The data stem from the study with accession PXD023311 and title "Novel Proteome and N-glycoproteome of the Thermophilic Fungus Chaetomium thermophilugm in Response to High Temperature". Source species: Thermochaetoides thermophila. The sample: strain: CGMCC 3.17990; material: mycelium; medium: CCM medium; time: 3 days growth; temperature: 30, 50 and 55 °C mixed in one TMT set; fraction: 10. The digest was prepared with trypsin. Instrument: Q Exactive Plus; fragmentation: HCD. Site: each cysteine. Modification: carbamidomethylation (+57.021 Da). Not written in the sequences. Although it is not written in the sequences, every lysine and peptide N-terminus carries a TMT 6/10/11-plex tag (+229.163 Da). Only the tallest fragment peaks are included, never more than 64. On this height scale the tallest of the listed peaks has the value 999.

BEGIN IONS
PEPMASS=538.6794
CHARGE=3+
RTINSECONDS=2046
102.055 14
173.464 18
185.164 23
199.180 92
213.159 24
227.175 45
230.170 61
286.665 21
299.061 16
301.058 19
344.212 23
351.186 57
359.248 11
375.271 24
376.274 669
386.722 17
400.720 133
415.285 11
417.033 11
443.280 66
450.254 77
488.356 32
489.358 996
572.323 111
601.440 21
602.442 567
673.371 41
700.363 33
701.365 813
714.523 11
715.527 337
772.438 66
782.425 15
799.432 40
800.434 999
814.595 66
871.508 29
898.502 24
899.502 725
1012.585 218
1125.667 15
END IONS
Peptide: NVEEVVLLLK, probability 99%
PTMs: only the fixed ones
Formula: C69[13C]8H134N14[15N]2O20
Monoisotopic mass: 1613.0169 Da
Mass error: -0.4 ppm
Backbone bonds with an ion: 9 of 9
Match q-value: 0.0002
Species: Chaetomium thermophilum
Observed mass: 1613.016 Da
Peak annotations: imm. E at 102.055, int(VL-CO) at 185.164, int(LL-CO) at 199.180, int(VL) at 213.159, int(LL) at 227.175, tag ion at 230.170, b1 at 344.212, y1-NH3 at 359.248, y1 at 376.274, a2 at 415.285, b2 at 443.280, y2 at 489.358, b3 at 572.323, y3 at 602.442, a4 at 673.371, b4 at 701.365, y4 at 715.527, a5 at 772.438, b5-H2O at 782.425, b5 at 800.434, y5 at 814.595, a6 at 871.508, b6 at 899.502, b7 at 1012.585, b8 at 1125.667